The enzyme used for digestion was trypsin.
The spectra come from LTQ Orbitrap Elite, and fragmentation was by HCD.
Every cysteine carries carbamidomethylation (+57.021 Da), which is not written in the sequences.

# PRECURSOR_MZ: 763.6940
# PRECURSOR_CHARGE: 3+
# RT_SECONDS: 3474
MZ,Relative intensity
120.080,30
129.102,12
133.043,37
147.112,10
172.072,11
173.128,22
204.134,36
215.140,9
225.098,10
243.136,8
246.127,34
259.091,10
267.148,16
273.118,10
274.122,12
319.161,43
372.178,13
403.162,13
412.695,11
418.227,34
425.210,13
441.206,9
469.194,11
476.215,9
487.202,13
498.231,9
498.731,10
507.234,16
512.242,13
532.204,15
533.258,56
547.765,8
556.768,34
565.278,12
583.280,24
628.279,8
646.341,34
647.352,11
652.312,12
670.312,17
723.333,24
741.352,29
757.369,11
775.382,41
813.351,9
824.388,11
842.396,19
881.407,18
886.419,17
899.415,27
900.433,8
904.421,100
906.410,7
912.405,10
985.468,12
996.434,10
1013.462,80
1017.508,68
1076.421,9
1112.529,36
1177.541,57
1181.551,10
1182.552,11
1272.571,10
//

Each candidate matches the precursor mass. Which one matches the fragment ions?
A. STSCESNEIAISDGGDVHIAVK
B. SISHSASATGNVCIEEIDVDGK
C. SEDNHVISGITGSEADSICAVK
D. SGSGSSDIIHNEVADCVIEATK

The answer is B.

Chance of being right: 99%
Ions assigned: 129.10 = y1-18, 133.04 = C(cam) immonium, 147.11 = y1, 172.07 = GN internal, 173.13 = a2, 204.13 = y2, 225.10 = SH internal, 246.13 = CI-28 internal, 259.09 = EE internal, 273.12 = TGN internal, 274.12 = CI internal, 319.16 = y3, 372.18 = IEE internal, 403.16 = CIE internal, 412.70 = b9-18^2+, 418.23 = y4, 425.21 = b4, 441.21 = b10-18^2+, 487.20 = EEID internal, 498.23 = b11-18^2+, 498.73 = b11-18^2+ M+1, 507.23 = b11^2+, 512.24 = b5, 532.20 = CIEE internal, 533.26 = y5, 547.77 = b12-18^2+, 556.77 = b12^2+, 565.28 = b6-18, 583.28 = b6, 628.28 = b13-17^2+, 646.34 = y6, 652.31 = b7-18, 670.31 = b7, 723.33 = b8-18, 741.35 = b8, 757.37 = y7-18, 775.38 = y7, 813.35 = b16-18^2+, 824.39 = b9-18, 842.40 = b9, 881.41 = b10-18, 886.42 = y8-18, 899.42 = b10, 904.42 = y8, 985.47 = a11, 996.43 = b11-17, 1013.46 = b11, 1017.51 = y9, 1112.53 = b12, 1177.54 = y10, 1272.57 = b13